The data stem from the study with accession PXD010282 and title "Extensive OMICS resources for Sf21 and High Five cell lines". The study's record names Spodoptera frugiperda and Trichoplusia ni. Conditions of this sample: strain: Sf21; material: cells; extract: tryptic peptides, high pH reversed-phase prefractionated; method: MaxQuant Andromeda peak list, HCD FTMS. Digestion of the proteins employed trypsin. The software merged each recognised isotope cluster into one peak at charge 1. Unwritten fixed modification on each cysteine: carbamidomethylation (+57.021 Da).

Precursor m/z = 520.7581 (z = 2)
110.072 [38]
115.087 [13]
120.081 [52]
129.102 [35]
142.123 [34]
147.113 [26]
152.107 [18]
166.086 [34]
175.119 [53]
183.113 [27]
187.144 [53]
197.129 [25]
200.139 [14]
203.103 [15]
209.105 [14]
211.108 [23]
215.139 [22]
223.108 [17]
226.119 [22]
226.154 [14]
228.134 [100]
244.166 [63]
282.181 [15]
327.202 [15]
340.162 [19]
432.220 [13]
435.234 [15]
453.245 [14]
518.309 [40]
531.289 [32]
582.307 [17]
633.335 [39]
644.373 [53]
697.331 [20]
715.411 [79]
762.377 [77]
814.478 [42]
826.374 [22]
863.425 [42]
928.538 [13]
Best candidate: LTEDFIM(ox)R
How sure: firm, 99%
Lower-ranked matches: nothing close
Modified residues: oxidation on M7
Molecular formula: C45H73N11O15S
Precursor neutral mass: 1039.502 Da
Residues whose order the peaks leave open: L1-T2, I6-M7
Fragment annotation:
  120.081 imm F
  175.119 y1
  187.144 a2
  197.129 b2-H2O
  215.139 b2
  340.162 y5-H2O(2+)
  435.234 y3
  518.309 y4-CH4SO
  582.307 y4
  633.335 y5-CH4SO
  697.331 y5
  762.377 y6-CH4SO
  826.374 y6
  863.425 y7-CH4SO